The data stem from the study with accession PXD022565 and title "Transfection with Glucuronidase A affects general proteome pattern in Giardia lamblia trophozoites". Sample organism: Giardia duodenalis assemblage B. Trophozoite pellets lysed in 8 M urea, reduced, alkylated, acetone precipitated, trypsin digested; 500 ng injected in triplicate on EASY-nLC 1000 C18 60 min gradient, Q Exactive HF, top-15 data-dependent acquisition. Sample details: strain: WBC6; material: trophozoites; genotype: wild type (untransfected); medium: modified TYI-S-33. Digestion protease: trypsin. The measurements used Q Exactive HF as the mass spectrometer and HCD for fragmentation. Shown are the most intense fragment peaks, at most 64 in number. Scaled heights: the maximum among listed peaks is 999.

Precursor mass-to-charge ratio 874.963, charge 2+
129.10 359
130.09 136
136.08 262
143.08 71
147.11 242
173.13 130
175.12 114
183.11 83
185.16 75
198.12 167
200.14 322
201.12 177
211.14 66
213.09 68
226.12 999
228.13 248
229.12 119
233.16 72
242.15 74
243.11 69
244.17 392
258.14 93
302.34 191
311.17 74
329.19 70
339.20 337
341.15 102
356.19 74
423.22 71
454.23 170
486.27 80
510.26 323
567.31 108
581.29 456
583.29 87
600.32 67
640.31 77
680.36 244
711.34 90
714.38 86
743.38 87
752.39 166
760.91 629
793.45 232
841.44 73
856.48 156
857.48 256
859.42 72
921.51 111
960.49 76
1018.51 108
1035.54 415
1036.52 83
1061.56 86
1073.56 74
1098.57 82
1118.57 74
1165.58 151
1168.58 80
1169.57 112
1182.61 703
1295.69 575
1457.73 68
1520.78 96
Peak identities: 147.11 = y1 +K | 423.22 = y3 +FE | 510.26 = y4 +S | 581.29 = y5 +A | 680.36 = y6 +V | 793.45 = y7 +L | 921.51 = y8 +Q | 1035.54 = y9 +N | 1182.61 = y10 +F | 1295.69 = y11 +L | 760.91 = y13(2+) +PQ | 229.12 = b2 +LD | 454.23 = b4 +PQ | 567.31 = b5 +L | 714.38 = b6 +F | 129.10 = y1-H2O | 130.09 = y1-NH3 | 258.14 = y2-H2O | 1018.51 = y9-NH3 | 1165.58 = y10-NH3 | 583.29 = y10-NH3(2+) | 752.39 = y13-NH3(2+) | 201.12 = a2 | 198.12 = int PQ-CO | 213.09 = int DP | 226.12 = int PQ | 242.15 = int QL | 243.11 = int NQ | 339.20 = int PQL | 341.15 = int DPQ | 356.19 = int NQL | 486.27 = int PQLF
Matches:
  LDPQLFNQLVASFEK [99%]
Formula: C81H125N19O24
Share of listed intensity explained: 67%
Protein: Vacuolar ATP synthase subunit H (QR46_2334, A0A132NU93)
Protein positions: 118-132
Taxon: Giardia duodenalis
Order not shown by the fragments: L1-D2, P3-Q4, F13-E14